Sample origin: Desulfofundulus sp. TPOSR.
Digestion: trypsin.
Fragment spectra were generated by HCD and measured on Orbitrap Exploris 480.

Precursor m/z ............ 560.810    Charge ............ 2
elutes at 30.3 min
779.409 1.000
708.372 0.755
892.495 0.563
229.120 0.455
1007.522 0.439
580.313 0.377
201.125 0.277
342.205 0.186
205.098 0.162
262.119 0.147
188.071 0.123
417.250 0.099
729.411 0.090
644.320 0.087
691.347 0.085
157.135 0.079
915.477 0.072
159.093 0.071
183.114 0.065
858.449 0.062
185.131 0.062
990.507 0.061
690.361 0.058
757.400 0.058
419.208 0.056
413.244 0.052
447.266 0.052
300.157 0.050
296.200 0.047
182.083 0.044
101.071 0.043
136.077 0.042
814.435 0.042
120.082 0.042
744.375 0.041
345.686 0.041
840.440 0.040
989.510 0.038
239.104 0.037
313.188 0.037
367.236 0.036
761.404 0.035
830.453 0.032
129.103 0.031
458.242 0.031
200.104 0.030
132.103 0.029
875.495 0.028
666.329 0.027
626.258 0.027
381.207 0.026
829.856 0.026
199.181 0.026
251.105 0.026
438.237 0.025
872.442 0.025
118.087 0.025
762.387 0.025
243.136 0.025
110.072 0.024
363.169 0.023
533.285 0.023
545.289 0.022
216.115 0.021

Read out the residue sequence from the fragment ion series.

The uncharged mass of the precursor at m/z 560.810 (2+) is 1119.605 Da.

Series: y; read from: C-terminus; start: water plus a proton (19.018):
y1 132.103: +113.085 = L/I
y3 417.250: +285.147 = a gap (could be E + R, or V + W, in either order)
y4 580.313: +163.063 = Y
y5 708.372: +128.059 = Q
y6 779.409: +71.037 = A
y7 892.495: +113.086 = L/I
y8 1007.522: +115.027 = D
Final y -> MH+: 113.09 = L/I

From the N-terminus, the b series, with one proton (1.007) as its origin:
b2 229.120: +228.113 = a gap (could be D + L/I, or E + V, or M + P, in either order)
b3 342.205: +113.085 = L/I
b4 413.244: +71.039 = A
b ion 989.510: +576.266 = residues left unassigned
(MH+ - H2O) less the final b ion: 113.09 = L/I

Combined: LDLAQY(285.147 Da)L. These steps give only the mass of each gap. Read L as L or I.

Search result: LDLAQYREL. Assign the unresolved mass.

285.147 = RE (calculated 285.144)
Whole peptide: calculated 1119.592 Da, measured 1119.605.

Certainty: 0.90
Matched peaks: 101.071 is Q immonium | 132.103 is y1 | 136.077 is Y immonium | 157.135 is internal LA-CO | 185.131 is internal LA | 200.104 is internal AQ | 201.125 is a2 | 229.120 is b2 | 243.136 is y2-H2O | 300.157 is internal DLA | 313.188 is internal LAQ | 342.205 is b3 | 345.686 is y5-H2O^2+ | 363.169 is internal AQY | 381.207 is y6-H2O^2+ | 413.244 is b4 | 417.250 is y3 | 438.237 is y7-NH3^2+ | 580.313 is y4 | 690.361 is y5-H2O | 691.347 is y5-NH3 | 708.372 is y5 | 761.404 is y6-H2O | 762.387 is y6-NH3 | 779.409 is y6 | 892.495 is y7 | 989.510 is b8 | 1007.522 is y8